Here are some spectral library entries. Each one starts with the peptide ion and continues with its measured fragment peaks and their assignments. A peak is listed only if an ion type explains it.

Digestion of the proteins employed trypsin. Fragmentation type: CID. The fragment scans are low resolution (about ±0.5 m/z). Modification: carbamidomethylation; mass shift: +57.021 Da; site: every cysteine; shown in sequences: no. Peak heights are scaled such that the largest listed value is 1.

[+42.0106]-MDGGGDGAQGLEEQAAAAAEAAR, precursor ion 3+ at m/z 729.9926
[517.1:0.197] y5
[588.3:0.482] y6
[630.1:0.252] b13²⁺
[659.4:1.000] y7
[660.5:0.346] y7+i
[679.7:0.520] y14²⁺
[694.1:0.556] b14²⁺
[703.2:0.699] b8
[743.5:0.457] y15²⁺
[801.3:0.382] y9
[807.4:0.252] y17²⁺
[836.2:0.441] b18²⁺
[872.2:0.266] b19²⁺
[922.1:0.195] y20²⁺
[936.7:0.212] b20²⁺
[971.9:0.320] b21²⁺
[1008.2:0.468] y22²⁺
Estimated probability: 99%

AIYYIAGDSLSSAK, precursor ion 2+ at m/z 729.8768
[305.1:0.173] y3
[392.2:0.104] y4
[483.2:0.115] a4
[592.4:0.167] y6
[596.2:0.126] a5
[624.4:0.272] b5
[638.0:0.407] y12²⁺
[694.3:0.141] y13²⁺
[695.3:0.813] b6
[696.2:0.197] b6+i
[720.4:0.413] precursor-H2O²⁺
[764.4:1.000] y8
[765.4:0.206] y8+i
[835.3:0.724] y9
[836.4:0.125] y9+i
[867.5:0.183] b8
[948.4:0.277] y10
[949.5:0.098] y10+i
[1049.5:0.200] b10-H2O
[1111.7:0.210] y11
[1154.6:0.266] b11
[1312.7:0.125] b13
Estimated probability: 99%